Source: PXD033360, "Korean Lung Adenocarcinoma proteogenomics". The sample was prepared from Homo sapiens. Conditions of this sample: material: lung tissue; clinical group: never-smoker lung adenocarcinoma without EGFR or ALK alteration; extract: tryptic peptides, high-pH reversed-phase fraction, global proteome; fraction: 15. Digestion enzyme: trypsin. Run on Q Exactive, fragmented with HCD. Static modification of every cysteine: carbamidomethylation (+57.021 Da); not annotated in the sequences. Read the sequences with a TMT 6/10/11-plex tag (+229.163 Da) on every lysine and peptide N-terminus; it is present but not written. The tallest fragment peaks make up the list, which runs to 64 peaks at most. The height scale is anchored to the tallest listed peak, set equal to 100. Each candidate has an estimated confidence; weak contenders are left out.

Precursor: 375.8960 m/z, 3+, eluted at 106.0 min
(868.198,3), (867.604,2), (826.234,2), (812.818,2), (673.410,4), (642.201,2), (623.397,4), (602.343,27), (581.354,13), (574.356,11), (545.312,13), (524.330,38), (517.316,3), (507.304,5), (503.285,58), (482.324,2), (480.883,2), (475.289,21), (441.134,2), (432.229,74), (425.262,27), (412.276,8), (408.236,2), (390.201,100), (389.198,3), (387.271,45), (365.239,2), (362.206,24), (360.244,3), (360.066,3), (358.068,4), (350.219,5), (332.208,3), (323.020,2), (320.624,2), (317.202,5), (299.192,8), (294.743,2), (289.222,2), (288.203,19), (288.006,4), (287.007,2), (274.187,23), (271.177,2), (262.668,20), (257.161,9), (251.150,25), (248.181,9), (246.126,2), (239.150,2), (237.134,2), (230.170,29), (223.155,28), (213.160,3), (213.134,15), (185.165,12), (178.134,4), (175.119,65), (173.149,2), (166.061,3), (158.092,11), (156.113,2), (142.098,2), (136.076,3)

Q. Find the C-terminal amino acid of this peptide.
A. R, arginine.

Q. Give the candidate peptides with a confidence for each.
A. CLVHIVR (0.99)

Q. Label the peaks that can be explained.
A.
y1 175.119
y2 274.187
y3 387.271
y4 524.330
y4^2+ 262.668
y5 623.397
b1 390.201
b2 503.285
y1-NH3 158.092
y2-NH3 257.161
y4-NH3 507.304
a1 362.206
a2 475.289
a3 574.356
internal LV-CO 185.165
internal LV 213.160
internal HI-CO 223.155
internal VH 237.134
internal HI 251.150
internal LVH 350.219
cleaved tag 230.170

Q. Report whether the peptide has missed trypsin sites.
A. Missed sites: 0.